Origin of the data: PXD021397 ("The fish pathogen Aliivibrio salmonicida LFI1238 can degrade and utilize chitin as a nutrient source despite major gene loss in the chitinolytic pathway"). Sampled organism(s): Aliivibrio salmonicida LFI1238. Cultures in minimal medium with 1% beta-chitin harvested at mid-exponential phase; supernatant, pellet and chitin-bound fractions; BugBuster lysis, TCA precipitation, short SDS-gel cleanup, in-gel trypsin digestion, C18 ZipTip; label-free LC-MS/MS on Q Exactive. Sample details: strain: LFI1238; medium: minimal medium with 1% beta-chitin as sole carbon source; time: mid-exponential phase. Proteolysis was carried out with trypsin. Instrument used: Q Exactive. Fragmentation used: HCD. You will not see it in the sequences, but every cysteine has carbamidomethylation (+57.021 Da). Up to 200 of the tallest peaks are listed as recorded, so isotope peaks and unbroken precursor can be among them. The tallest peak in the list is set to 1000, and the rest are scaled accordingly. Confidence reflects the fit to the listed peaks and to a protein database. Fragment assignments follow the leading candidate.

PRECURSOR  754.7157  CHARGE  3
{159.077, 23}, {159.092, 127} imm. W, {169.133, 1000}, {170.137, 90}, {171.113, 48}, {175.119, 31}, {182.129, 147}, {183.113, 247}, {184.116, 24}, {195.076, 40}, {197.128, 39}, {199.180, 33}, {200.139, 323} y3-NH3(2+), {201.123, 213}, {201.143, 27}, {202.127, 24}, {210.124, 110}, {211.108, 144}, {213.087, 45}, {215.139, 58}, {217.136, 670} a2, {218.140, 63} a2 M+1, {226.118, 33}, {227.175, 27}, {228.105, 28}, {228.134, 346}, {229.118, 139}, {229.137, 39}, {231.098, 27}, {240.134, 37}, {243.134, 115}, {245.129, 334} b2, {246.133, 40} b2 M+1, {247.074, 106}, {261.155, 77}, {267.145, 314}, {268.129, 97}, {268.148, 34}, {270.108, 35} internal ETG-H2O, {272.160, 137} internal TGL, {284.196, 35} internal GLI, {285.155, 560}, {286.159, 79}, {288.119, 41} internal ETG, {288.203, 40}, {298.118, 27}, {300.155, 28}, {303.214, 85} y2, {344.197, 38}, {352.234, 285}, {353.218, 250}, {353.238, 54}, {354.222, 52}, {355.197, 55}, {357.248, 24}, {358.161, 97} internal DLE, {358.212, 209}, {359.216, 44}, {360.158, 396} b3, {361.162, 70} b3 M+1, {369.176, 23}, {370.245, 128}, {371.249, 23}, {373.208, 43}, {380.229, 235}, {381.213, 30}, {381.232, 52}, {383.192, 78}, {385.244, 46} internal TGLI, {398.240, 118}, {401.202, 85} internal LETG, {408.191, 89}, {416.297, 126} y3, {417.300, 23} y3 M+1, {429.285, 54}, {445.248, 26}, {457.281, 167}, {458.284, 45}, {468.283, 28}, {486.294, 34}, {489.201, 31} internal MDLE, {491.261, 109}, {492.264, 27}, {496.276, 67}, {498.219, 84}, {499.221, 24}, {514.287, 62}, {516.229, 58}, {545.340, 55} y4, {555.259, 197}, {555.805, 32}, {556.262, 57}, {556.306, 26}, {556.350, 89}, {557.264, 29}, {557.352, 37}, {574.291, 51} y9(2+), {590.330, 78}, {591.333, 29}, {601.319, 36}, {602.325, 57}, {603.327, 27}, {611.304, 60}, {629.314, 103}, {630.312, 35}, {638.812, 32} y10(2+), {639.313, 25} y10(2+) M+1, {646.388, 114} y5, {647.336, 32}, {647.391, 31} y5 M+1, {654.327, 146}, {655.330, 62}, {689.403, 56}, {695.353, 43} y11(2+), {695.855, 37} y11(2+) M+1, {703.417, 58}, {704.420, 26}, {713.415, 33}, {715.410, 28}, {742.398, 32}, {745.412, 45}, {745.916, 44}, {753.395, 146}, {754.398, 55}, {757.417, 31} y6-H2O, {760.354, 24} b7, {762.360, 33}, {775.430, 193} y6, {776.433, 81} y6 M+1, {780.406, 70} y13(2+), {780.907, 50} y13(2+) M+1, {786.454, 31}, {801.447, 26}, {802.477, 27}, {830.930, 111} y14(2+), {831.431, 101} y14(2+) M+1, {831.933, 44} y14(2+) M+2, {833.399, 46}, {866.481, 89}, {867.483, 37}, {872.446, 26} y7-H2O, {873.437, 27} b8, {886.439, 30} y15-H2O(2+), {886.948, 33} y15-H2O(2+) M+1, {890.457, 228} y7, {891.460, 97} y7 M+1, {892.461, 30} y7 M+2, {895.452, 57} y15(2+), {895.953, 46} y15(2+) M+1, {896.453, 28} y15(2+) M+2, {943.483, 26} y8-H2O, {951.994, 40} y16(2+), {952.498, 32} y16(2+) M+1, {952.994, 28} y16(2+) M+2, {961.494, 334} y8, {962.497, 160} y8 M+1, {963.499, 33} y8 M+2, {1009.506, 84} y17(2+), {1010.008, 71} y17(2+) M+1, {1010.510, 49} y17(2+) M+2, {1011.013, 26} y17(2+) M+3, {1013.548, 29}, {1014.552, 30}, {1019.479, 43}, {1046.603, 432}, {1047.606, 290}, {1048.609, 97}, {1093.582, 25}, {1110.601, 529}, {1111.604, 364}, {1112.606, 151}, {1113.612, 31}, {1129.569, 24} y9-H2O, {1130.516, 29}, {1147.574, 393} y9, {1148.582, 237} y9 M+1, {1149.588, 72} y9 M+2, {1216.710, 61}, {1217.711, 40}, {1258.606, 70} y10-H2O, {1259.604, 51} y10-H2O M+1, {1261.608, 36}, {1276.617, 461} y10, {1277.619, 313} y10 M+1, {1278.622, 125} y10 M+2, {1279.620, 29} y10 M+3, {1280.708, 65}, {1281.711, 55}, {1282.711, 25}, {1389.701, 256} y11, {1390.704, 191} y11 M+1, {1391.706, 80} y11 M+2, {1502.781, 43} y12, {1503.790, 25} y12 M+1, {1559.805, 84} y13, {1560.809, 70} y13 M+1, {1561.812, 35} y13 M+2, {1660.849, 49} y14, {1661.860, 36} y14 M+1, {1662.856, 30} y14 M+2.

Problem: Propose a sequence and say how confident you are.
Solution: LMDLETGLIEWADETEIRK
Conf.: 99%
Further peaks fit a co-eluting peptide: QVGIPFIVVFM[Oxidation]NK, charge 2, m/z 754.42; its peaks: b2 228.134, y2 261.155, b3 285.155, b4 398.240, y3 408.191, y4 555.259, y5 654.327, y6 753.395, y7 866.481, y8 1013.548, y9 1110.601, y11 1280.708